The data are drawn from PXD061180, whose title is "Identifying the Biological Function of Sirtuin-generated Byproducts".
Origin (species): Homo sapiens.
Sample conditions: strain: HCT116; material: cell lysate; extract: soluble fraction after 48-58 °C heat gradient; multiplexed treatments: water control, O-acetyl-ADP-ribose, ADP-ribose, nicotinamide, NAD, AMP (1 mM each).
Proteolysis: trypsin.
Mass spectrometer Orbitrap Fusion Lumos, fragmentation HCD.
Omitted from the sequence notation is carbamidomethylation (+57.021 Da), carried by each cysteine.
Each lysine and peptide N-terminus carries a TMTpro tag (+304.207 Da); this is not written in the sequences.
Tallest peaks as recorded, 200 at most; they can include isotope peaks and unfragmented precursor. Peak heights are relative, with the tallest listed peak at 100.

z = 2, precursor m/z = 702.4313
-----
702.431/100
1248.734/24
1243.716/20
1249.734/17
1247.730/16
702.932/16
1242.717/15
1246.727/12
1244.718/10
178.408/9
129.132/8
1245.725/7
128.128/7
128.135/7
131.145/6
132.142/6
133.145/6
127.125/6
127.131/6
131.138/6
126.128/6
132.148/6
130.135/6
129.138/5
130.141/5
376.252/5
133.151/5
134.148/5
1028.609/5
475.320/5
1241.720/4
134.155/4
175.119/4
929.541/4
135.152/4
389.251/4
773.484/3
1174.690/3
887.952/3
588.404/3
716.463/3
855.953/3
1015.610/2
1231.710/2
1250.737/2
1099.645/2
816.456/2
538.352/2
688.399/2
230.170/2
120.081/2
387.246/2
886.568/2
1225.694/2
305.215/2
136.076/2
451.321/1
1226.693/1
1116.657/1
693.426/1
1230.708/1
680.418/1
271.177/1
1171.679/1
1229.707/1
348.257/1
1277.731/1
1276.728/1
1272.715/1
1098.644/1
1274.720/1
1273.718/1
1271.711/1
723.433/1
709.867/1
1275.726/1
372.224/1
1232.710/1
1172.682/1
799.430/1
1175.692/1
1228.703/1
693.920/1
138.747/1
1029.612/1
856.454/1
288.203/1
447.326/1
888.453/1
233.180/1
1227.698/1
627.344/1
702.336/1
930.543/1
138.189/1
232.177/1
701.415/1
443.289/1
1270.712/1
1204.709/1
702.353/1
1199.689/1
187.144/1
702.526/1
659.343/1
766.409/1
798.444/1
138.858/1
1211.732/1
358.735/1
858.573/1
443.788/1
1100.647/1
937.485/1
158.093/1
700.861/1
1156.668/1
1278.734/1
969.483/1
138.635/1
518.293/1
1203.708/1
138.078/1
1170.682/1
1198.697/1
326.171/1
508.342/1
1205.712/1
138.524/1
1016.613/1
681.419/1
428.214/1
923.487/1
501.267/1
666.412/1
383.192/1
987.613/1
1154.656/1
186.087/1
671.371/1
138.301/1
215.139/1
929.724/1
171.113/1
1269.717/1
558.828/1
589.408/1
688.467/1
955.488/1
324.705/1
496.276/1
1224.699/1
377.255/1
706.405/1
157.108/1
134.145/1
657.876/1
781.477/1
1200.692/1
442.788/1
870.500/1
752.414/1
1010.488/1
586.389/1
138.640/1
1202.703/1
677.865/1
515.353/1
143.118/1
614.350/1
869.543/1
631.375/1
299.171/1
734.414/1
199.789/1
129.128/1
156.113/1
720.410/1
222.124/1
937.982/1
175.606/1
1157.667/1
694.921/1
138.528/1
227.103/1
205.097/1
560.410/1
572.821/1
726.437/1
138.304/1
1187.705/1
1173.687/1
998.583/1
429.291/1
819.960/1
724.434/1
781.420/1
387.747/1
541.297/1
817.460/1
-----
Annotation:
- 175.12: y(1)
- 288.20: y(2)
- 389.25: y(3)
- 518.29: y(4)
- 631.38: y(5)
- 688.40: y(6)
- 816.46: y(7)
- 929.54: y(8)
- 1028.61: y(9)
- 376.25: b(1)
- 475.32: b(2)
- 588.40: b(3)
- 716.46: b(4)
- 773.48: b(5)
- 886.57: b(6)
- 1015.61: b(7)
- 1116.66: b(8)
- 157.11: y(1)-H2O
- 158.09: y(1)-NH3
- 271.18: y(2)-NH3
- 372.22: y(3)-NH3
- 501.27: y(4)-NH3
- 614.35: y(5)-NH3
- 671.37: y(6)-NH3
- 798.44: y(7)-H2O
- 799.43: y(7)-NH3
- 869.54: b(6)-NH3
- 998.58: b(7)-NH3
- 1098.64: b(8)-H2O
- 1211.73: b(9)-H2O
- 348.26: a(1)
- 447.33: a(2)
- 560.41: a(3)
- 688.47: a(4)
- 858.57: a(6)
- 987.61: a(7)
- 693.43: precursor-H2O++
- 702.43: precursor++
- 299.17: internal-IQG
- 428.21: internal-QGLE
- 305.22: tag ion
- 126.13: reporter
- 127.13: reporter
- 127.13: reporter
- 128.13: reporter
- 128.14: reporter
- 129.13: reporter
- 129.13: reporter
- 129.14: reporter
- 130.14: reporter
- 130.14: reporter
- 131.14: reporter
- 131.15: reporter
- 132.14: reporter
- 132.15: reporter
- 133.15: reporter
- 133.15: reporter
- 134.15: reporter
- 134.15: reporter
- 134.16: reporter
- 135.15: reporter
- 377.26: b(1) 13C
- 589.41: b(3) 13C
- 702.93: precursor++ 13C
- 817.46: y(7) 13C
- 930.54: y(8) 13C
- 1016.61: b(7) 13C
- 1029.61: y(9) 13C
Best candidate: AVIQGLETLR (very strong, 99%)
Modified residues: only the fixed ones | Chemical formula: C56[13C]7H111N15[15N]2O18 | Calculated mass: 1402.8469 Da | Precursor error: +0.8 ppm | Share of listed intensity explained: 56% | Backbone bonds with an ion: 9 of 9 | Protein match: Kinesin light chain 2 (KLC2, Q9H0B6)